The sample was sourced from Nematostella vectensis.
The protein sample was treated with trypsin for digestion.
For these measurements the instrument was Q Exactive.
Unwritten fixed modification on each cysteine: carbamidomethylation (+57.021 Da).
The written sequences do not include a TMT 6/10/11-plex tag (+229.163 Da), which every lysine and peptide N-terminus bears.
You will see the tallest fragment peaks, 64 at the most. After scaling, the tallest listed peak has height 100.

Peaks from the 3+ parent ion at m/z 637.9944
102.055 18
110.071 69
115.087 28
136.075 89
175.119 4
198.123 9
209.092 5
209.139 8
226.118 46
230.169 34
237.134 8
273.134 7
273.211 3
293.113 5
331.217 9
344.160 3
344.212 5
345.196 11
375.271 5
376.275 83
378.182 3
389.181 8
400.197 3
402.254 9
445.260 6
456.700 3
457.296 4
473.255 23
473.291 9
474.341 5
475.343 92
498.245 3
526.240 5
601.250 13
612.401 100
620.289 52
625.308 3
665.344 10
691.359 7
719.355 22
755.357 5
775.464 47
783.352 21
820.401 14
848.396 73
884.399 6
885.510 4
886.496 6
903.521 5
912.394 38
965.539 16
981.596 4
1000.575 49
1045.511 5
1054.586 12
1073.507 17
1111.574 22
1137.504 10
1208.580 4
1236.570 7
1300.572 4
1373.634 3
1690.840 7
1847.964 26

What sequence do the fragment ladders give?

Since the precursor at m/z 637.9944 has charge 3+, its neutral mass is 1910.961 Da.

y series, C-terminal end first, starting from the mass of water plus a proton (19.018):
y1 376.275: +357.257 = K(+229.16)
y2 475.343: +99.068 = V
y3 612.401: +137.058 = H
y4 775.464: +163.063 = Y
y5 903.521: +128.057 = Q
y6 1000.575: +97.054 = P
From the end of the y ladder to the whole peptide (MH+): 911.39 = a gap that this step does not resolve

From the N-terminus, the b series, with one proton (1.007) as its origin:
b1 345.196: +344.189 = D with the terminal +229.16
b2 473.255: +128.059 = Q
b3 620.289: +147.034 = M(+15.99)
b4 783.352: +163.063 = Y
b5 912.394: +129.042 = E
b7 1137.504: +225.110 = maybe P + Q; order not shown
b8 1300.572: +163.068 = Y
From the final b ion to the whole peptide (MH+ minus water): 593.39 = a gap that this step does not resolve

Match: DQM[Oxidation]YEPQYHVK, calculated mass 1910.960 Da.

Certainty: 99%
Fragment ions: [(102.055, "immonium E"), (110.071, "immonium H"), (136.075, "immonium Y"), (198.123, "internal-PQ-CO"), (209.139, "internal-HV-CO"), (226.118, "internal-PQ"), (230.169, "intact tag"), (237.134, "internal-HV"), (293.113, "internal-YE"), (345.196, "b1+"), (376.275, "y1+"), (389.181, "internal-PQY"), (400.197, "internal-YHV"), (445.260, "a2+"), (473.255, "b2+"), (475.343, "y2+"), (526.240, "internal-PQYH"), (612.401, "y3+"), (620.289, "b3+"), (625.308, "internal-PQYHV"), (719.355, "b4-CH4SO+"), (755.357, "a4+"), (775.464, "y4+"), (783.352, "b4+"), (848.396, "b5-CH4SO+"), (884.399, "a5+"), (886.496, "y5-NH3+"), (903.521, "y5+"), (912.394, "b5+"), (1000.575, "y6+"), (1073.507, "b7-CH4SO+"), (1137.504, "b7+"), (1236.570, "b8-CH4SO+"), (1300.572, "b8+"), (1373.634, "b9-CH4SO+")]